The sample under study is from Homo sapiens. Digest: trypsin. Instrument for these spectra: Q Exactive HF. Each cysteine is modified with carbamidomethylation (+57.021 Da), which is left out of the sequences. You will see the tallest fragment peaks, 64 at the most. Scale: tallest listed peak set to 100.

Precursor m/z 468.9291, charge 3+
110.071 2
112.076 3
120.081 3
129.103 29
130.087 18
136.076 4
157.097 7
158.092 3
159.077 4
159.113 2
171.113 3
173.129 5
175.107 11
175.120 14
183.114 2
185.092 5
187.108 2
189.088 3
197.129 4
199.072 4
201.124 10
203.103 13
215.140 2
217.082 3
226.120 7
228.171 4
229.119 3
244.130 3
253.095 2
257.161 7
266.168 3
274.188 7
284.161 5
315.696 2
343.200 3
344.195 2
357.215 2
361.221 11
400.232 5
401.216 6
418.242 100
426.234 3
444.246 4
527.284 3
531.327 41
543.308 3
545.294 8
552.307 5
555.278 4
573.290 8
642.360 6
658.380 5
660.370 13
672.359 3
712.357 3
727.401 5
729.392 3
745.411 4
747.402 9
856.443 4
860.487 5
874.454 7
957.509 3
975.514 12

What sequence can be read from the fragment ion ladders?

At charge 3+, a precursor m/z of 468.9291 gives a neutral mass of 1403.765 Da.

Start at 19.018 (water plus a proton) and follow the y series from the C-terminus:
y1 175.120: +156.102 = R
y2 274.188: +99.068 = V
y3 361.221: +87.033 = S
y4 418.242: +57.021 = G
y5 531.327: +113.085 = L/I
y6 660.370: +129.043 = E
y7 747.402: +87.032 = S
y8 860.487: +113.085 = L/I
y9 975.514: +115.027 = D
Mass difference, last y ion to MH+: 429.26 = an unassigned stretch

b series, N-terminal residue first, counted from a proton (1.007):
b2 203.103: +202.096 = perhaps A + M, or T + T (order unknown)
b? 545.294: +342.191 = perhaps R + W (order unknown)
b? 658.380: +113.086 = L/I
b? 745.411: +87.031 = S
b? 874.454: +129.043 = E

Given the precursor mass, the b ion at 203.103 and the y ion at 975.514 break bonds that are 227.16 apart: perhaps K + V (order unknown)

The steps fix [gap 202.096][gap 227.16]DLSELGSVR, where a mass stands for residues that they leave open. L = Leu or Ile.

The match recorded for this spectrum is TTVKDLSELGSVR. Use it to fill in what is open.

202.096 = TT (calculated 202.095)
227.16 = VK (calculated 227.163)
Peptide mass: 1403.762 Da (calculated).

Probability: 0.99
Peaks accounted for: 158.09 y1-NH3; 159.11 int. SV-CO; 171.11 int. LG; 173.13 int. TV-CO; 175.11 a2; 175.12 y1; 183.11 int. TV-H2O; 185.09 b2-H2O; 187.11 int. SV; 189.09 int. SE-CO; 199.07 int. SE-H2O; 201.12 int. TV; 203.10 b2; 217.08 int. SE; 228.17 int. VK; 229.12 int. DL; 244.13 int. KD; 257.16 y2-NH3; 266.17 y5++; 274.19 y2; 284.16 b3-H2O; 343.20 int. VKD; 344.20 y3-NH3; 357.22 int. KDL; 361.22 y3; 400.23 y4-H2O; 401.22 y4-NH3; 418.24 y4; 444.25 int. TVKD; 527.28 b5-H2O; 531.33 y5; 543.31 y10-H2O++; 545.29 b5; 552.31 y10++; 642.36 y6-H2O; 658.38 b6; 660.37 y6; 727.40 b7-H2O; 729.39 y7-H2O; 745.41 b7; 747.40 y7; 856.44 b8-H2O; 860.49 y8; 874.45 b8; 957.51 y9-H2O; 975.51 y9